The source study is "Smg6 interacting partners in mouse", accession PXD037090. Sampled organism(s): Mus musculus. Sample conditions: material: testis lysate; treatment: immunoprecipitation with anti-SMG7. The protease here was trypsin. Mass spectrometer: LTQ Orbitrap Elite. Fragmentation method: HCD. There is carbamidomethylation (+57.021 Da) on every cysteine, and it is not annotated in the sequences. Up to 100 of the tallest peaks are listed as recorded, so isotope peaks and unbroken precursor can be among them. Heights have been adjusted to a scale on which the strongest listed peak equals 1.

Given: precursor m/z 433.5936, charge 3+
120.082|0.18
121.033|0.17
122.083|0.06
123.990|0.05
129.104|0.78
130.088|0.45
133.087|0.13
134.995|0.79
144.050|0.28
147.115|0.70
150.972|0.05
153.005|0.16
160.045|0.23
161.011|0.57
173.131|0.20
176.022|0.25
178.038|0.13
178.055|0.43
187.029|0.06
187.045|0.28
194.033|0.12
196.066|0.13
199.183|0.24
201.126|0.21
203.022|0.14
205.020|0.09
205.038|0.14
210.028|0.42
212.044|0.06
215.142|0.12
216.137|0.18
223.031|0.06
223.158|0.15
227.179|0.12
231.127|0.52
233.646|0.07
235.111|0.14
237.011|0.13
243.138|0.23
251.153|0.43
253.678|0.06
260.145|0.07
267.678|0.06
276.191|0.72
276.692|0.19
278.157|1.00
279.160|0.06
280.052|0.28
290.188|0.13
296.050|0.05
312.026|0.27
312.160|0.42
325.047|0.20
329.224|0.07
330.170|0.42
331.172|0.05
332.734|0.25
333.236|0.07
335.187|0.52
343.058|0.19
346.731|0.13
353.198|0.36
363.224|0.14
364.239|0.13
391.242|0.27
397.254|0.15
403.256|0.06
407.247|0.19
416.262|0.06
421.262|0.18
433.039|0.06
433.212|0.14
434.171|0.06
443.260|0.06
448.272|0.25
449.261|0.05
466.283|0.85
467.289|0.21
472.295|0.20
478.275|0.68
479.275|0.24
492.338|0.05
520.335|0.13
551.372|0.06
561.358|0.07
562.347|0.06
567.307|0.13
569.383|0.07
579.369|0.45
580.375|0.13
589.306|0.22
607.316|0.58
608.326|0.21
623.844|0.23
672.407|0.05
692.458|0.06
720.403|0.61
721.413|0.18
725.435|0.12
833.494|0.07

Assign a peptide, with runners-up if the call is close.
SKHLLLESLMK
Assignment confidence: 90%

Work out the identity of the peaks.
147.115: y1
278.157: y2
391.242: y3
478.275: y4
607.316: y5
720.403: y6
833.494: y7
216.137: b2
353.198: b3
466.283: b4
233.646: b4^2+
579.369: b5
290.188: b5^2+
692.458: b6
346.731: b6^2+
129.104: y1-H2O
130.088: y1-NH3
260.145: y2-H2O
231.127: y4-NH3^2+
589.306: y5-H2O
335.187: b3-H2O
448.272: b4-H2O
449.261: b4-NH3
561.358: b5-H2O
562.347: b5-NH3
551.372: a5
312.160: int. LES-H2O
330.170: int. LES
364.239: int. HLL
492.338: int. KHLL
279.160: y2 isotope
331.172: int. LES isotope
467.289: b4 isotope
479.275: y4 isotope
580.375: b5 isotope
721.413: y6 isotope

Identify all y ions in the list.
y1, y2, y3, y4, y5, y6 and y7.

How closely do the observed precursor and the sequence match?
That is an error of +12.4 ppm, since the calculated m/z is 433.5882.

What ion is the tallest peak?
Assignment for m/z 278.157: y2, i.e. the last 2 residues (MK), charge 1+.

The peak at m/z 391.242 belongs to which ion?
m/z 391.242, ion y3, the last 3 residues (LMK), charge 1+.